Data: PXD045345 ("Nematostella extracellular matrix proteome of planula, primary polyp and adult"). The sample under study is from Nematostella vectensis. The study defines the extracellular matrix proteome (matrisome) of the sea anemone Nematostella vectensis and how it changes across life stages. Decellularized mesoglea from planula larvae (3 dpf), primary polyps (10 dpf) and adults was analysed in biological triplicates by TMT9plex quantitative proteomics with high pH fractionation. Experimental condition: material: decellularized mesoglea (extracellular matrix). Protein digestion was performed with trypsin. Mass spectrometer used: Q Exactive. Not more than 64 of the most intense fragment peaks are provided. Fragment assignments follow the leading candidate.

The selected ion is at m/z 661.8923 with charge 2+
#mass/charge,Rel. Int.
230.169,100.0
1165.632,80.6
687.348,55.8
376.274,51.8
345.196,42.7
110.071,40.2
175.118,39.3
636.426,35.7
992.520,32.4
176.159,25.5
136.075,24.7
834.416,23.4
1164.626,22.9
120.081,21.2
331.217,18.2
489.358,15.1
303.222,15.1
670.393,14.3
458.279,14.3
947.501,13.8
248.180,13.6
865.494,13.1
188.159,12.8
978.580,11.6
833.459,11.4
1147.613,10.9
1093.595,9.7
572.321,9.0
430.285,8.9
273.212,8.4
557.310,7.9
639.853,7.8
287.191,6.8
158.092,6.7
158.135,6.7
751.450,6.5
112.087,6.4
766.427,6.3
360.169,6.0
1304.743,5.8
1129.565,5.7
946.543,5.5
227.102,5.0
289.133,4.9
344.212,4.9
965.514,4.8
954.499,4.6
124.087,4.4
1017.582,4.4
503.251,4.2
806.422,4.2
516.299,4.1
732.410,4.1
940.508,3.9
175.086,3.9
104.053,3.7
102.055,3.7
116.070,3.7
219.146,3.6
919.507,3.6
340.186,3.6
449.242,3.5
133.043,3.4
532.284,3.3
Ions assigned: [(230.169, "intact tag"), (687.348, "b4"), (376.274, "y1"), (345.196, "b1"), (636.426, "y3"), (834.416, "b5"), (120.081, "imm. F"), (489.358, "y2"), (458.279, "b2"), (947.501, "b6"), (865.494, "y5"), (978.580, "y6"), (572.321, "b3"), (430.285, "a2"), (751.450, "y4"), (806.422, "a5"), (919.507, "a6")]
First choice: (+229.16)-DINDFIK(+229.16) - firm
Modifications: a TMT 6/10/11-plex tag on the N-terminus and a TMT 6/10/11-plex tag on K7
Calculated mass: 1321.7647 Da
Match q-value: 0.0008
Protein's organism: Nematostella vectensis
Order not fixed by the main ion series: none